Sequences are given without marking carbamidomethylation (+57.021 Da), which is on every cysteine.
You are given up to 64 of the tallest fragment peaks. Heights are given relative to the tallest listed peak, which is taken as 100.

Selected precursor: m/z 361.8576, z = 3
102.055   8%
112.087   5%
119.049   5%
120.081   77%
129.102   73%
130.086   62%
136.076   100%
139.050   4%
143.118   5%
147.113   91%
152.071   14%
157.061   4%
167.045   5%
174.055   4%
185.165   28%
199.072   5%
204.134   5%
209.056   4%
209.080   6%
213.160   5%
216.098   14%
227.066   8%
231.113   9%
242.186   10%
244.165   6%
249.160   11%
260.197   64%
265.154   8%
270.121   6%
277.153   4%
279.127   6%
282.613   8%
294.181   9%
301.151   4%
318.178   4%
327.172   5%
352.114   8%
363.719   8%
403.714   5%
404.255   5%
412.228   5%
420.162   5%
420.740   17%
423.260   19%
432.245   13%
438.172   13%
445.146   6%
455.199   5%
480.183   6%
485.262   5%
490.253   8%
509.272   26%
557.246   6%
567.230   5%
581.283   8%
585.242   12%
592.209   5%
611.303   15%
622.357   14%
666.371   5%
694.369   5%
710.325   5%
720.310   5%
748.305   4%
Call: NENRFYLK
Conf.: 0.99
Elemental formula: C49H74N14O14
Monoisotopic mass: 1082.5509 Da
Error: +0.1 ppm
Share of listed intensity explained: 62%
Bond coverage: 6 of 7
Explained peaks:
  147.113 y1
  260.197 y2
  423.260 y3
  363.719 y5 2+
  420.740 y6 2+
  485.262 y7 2+
  129.102 y1-H2O
  130.086 y1-NH3
  242.186 y2-H2O
  277.153 y4-NH3 2+
  412.228 y6-NH3 2+
  227.066 b2-NH3
  216.098 a2
  581.283 int NRFY
  102.055 immonium E
  112.087 immonium R-NH3
  120.081 immonium F
  136.076 immonium Y

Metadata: The biological material was derived from Homo sapiens. The sample: method: Q Exactive, LC-MS/MS. The peptides result from digestion with trypsin. Fragmentation was done with HCD.